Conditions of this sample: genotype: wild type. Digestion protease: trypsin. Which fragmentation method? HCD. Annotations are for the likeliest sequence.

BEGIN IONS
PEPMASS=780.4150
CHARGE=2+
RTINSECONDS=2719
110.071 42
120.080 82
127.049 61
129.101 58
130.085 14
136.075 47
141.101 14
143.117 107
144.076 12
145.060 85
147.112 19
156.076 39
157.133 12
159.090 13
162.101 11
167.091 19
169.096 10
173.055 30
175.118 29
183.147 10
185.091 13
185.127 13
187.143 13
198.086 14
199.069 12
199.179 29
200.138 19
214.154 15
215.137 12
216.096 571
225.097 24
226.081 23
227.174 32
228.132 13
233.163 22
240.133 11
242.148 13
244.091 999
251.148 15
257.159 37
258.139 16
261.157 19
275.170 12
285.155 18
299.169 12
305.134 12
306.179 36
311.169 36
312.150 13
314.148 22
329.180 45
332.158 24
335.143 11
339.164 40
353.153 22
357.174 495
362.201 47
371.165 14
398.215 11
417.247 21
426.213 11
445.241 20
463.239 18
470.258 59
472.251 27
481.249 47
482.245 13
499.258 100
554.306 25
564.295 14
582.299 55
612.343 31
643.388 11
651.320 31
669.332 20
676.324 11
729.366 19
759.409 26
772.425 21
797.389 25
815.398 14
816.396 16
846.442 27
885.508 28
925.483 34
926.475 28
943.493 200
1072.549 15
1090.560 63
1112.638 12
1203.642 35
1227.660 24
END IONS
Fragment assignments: {"y1 +K": 147.112, "y2 +Q": 275.170, "y3 +S": 362.201, "y4 +H": 499.258, "y5 +I": 612.343, "y6 +F": 759.409, "y7 +S": 846.442, "y8 +P": 943.493, "y8++": 472.251, "y9 +F": 1090.560, "y10 +L": 1203.642, "b1 +[Carbamidomethyl]-D": 173.055, "b2 +A": 244.091, "b3 +I": 357.174, "b4 +L": 470.258, "y1-H2O": 129.101, "y1-NH3": 130.085, "y2-H2O": 257.159, "y4-H2O": 481.249, "y8-H2O": 925.483, "y8-NH3": 926.475, "y9-H2O": 1072.549, "b2-H2O": 226.081, "b3-H2O": 339.164, "a1": 145.060, "a2": 216.096, "a3": 329.180, "internal AI-CO": 157.133, "internal PS": 185.091, "internal AI": 185.127, "internal IL-CO": 199.179, "internal HS": 225.097, "internal IL": 227.174, "internal LF-CO": 233.163, "internal IH": 251.148, "internal LF": 261.157, "internal FPS-H2O": 314.148, "internal FPS": 332.158, "internal HSQ-H2O": 335.143, "internal HSQ": 353.153, "internal FIH": 398.215, "internal LFPS": 445.241, "internal PSFIH": 582.299, "internal PSFIHS": 669.332, "H immonium": 110.071, "F immonium": 120.080}
Candidate: [Carbamidomethyl]-DAILFPSFIHSQK
Certainty: 0.45
Could also be: [Carbamidomethyl]-DALLFPSFIHSQK [0.45]
Measured neutral mass: 1558.815 Da